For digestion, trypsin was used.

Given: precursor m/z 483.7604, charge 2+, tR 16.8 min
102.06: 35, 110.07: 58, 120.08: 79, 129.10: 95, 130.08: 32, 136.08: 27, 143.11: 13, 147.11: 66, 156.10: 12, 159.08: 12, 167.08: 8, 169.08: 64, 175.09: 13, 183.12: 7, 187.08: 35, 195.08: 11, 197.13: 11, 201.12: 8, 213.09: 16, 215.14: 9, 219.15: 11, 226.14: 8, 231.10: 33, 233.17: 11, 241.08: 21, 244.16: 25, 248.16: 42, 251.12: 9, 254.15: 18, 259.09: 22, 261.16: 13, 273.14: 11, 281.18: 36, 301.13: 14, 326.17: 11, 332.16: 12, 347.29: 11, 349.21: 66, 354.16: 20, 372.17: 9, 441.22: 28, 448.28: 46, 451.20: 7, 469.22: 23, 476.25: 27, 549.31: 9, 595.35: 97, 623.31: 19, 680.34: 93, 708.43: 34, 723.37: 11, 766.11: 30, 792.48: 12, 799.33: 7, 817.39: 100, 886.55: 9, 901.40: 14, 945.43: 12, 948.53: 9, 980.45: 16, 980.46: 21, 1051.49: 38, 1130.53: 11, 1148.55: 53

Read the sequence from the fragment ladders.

A neutral mass of 965.506 Da follows from the precursor at m/z 483.7604 with charge 2+.

Series: y; read from: C-terminus; start: water plus a proton (19.018):
y2 248.16: +229.14 = possibly K + T (order not shown)
y3 349.21: +101.05 = T
y4 448.28: +99.07 = V
y5 595.35: +147.07 = F
y6 708.43: +113.08 = L/I
From the end of the y ladder to the whole peptide (MH+): 258.08 = possibly E + E

These singly charged ions give only part of the sequence: {258.08}LFVT{229.14}. Any L could be I.

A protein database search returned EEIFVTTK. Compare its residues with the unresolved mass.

258.08 Da is EE, whose residues add up to 258.085.
229.14 Da is TK, whose residues add up to 229.143.
Calculated mass 965.507 Da; observed 965.506 Da.

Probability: 0.99
Fragment matches: 248.16 y2 +TK, 349.21 y3 +T, 448.28 y4 +V, 595.35 y5 +F, 708.43 y6 +I, 259.09 b2 +EE, 241.08 b2-18, 354.16 b3-18, 102.06 a1, 231.10 a2, 120.08 F immonium